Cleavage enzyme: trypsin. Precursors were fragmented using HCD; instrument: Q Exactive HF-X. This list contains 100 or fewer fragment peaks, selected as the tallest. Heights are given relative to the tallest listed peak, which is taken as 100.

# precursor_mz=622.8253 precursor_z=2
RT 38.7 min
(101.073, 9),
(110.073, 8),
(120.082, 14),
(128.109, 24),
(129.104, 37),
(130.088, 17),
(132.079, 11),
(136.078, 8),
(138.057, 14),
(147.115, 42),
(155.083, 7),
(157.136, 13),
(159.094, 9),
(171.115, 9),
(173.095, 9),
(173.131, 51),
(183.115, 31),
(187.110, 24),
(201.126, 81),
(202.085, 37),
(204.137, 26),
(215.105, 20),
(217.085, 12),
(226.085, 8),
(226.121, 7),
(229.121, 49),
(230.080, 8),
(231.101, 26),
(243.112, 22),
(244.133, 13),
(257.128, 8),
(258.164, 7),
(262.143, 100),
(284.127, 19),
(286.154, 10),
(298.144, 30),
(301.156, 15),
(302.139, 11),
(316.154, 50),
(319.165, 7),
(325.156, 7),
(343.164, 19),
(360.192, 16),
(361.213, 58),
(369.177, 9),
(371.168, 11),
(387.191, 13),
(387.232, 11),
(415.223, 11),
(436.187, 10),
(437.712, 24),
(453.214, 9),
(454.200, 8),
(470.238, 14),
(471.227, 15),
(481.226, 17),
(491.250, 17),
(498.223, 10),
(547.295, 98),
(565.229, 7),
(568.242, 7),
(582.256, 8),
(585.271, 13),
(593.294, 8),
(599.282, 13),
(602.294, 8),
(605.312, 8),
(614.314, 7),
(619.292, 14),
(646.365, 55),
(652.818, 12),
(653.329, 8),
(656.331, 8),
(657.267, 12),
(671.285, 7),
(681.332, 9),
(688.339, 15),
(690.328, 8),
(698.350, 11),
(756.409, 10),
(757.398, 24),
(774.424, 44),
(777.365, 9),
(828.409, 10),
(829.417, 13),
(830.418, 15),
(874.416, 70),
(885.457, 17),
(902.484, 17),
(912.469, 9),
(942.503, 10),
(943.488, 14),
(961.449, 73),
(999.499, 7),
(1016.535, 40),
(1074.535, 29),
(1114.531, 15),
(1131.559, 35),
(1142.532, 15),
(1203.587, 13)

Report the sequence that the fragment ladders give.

Precursor (2+) at m/z 622.8253: neutral mass 1243.636 Da.

y ladder, starting at 19.018 for water plus a proton, read from the C-terminus:
y1 147.115: +128.097 = K
y2 262.143: +115.028 = D
y3 361.213: +99.070 = V
y4 547.295: +186.082 = W
y5 646.365: +99.070 = V
y6 774.424: +128.059 = Q
y7 902.484: +128.060 = Q
y8 1016.535: +114.051 = N
y9 1131.559: +115.024 = D
From the last y ion up to MH+: 113.08 = L/I

b series, N-terminal end first, starting from the mass of a proton (1.007):
b2 229.121: +228.114 = a gap, perhaps D + L/I, or E + V
b3 343.164: +114.043 = N
b4 471.227: +128.063 = Q
b5 599.282: +128.055 = Q
b6 698.350: +99.068 = V

Record: peptide LDNQQVWVDK, matched; mass 1243.620 Da, calculated. The masses do not tell L from I, so that choice is not read from the ladders.

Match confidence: confident, 99%
Fragment matches:
imm(Q)	101.073
y1-H2O	129.104
y1-NH3	130.088
y1	147.115
imm(W)	159.094
int. VD-CO	187.110
a2	201.126
int. DN-CO	202.085
int. VD	215.105
b2	229.121
int. DN	230.080
int. NQ	243.112
y2-H2O	244.133
int. QQ	257.128
y2	262.143
b3-H2O	325.156
b3	343.164
y3	361.213
b4-H2O	453.214
b4-NH3	454.200
b4	471.227
y4	547.295
b5-NH3	582.256
b5	599.282
precursor-NH3++	614.314
y5	646.365
b6-NH3	681.332
b6	698.350
y6-H2O	756.409
y6-NH3	757.398
y6	774.424
y7-NH3	885.457
y7	902.484
y8-NH3	999.499
y8	1016.535
y9-NH3	1114.531
y9	1131.559